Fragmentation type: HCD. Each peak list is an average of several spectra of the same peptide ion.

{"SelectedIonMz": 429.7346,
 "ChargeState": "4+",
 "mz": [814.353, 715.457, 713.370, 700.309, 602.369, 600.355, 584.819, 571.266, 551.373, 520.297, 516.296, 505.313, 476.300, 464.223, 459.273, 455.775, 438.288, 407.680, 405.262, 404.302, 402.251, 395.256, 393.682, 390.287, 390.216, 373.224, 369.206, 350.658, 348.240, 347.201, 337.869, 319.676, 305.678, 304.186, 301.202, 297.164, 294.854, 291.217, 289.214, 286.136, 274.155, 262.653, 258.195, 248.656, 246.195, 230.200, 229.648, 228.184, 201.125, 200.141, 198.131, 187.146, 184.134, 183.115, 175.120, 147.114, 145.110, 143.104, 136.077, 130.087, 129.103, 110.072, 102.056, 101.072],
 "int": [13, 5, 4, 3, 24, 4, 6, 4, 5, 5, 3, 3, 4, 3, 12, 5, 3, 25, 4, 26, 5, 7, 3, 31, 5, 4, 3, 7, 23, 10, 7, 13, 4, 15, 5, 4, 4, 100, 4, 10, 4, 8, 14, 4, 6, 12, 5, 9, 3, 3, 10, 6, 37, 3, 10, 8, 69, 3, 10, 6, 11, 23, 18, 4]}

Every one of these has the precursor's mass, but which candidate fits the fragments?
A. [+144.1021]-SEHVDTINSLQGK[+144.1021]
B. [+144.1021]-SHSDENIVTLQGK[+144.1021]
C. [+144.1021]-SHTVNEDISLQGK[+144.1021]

Answer: B

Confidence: firm
Assigned peaks:
291.217: y1
348.240: y2
476.300: y3
395.256: y6²⁺
369.206: b2
571.266: b4
286.136: b4²⁺
700.309: b5
350.658: b5²⁺
814.353: b6
407.680: b6²⁺
464.223: b7²⁺
713.370: b12²⁺
459.273: y3-NH3
101.072: Q immonium
102.056: E immonium
110.072: H immonium
145.110: intact tag